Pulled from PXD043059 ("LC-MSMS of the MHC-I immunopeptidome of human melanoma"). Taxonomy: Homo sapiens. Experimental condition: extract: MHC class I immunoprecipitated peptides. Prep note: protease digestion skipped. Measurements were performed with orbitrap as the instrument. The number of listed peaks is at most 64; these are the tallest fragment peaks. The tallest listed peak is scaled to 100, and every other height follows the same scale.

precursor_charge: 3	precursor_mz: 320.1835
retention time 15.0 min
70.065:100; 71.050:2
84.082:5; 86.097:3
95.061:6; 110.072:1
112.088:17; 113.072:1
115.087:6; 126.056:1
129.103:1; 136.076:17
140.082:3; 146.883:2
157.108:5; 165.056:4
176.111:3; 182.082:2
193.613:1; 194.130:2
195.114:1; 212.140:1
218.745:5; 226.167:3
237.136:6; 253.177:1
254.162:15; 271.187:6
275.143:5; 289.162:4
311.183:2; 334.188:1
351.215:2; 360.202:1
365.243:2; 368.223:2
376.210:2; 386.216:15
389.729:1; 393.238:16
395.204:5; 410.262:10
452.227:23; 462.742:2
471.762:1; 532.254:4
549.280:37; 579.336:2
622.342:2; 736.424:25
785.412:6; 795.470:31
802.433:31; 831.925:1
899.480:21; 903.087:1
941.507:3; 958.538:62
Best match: RPRPGGRY
Confidence in the match: 0.99
Next best: none in contention
Mods: none; Error: +3.1 ppm; Cleavages seen: 7 of 7; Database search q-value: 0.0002; From protein: Protein-lysine 6-oxidase (LOX, P28300); Position in protein: 192-199; Taxon: Homo sapiens; Measured neutral mass: 957.529 Da; Order not shown by the fragments: none
Peak assignments: imm(P) (70.07) | imm(R-NH3) (112.09) | imm(Y) (136.08) | y1 (182.08) | a2 (226.17) | b2-NH3 (237.14) | b2 (254.16) | y5^2+ (275.14) | b6^2+ (311.18) | PRP internal (351.22) | b3-NH3 (393.24) | y3 (395.20) | b3 (410.26) | y4 (452.23) | y5-NH3 (532.25) | y5 (549.28) | y7-NH3 (785.41) | y7 (802.43) | p (958.54)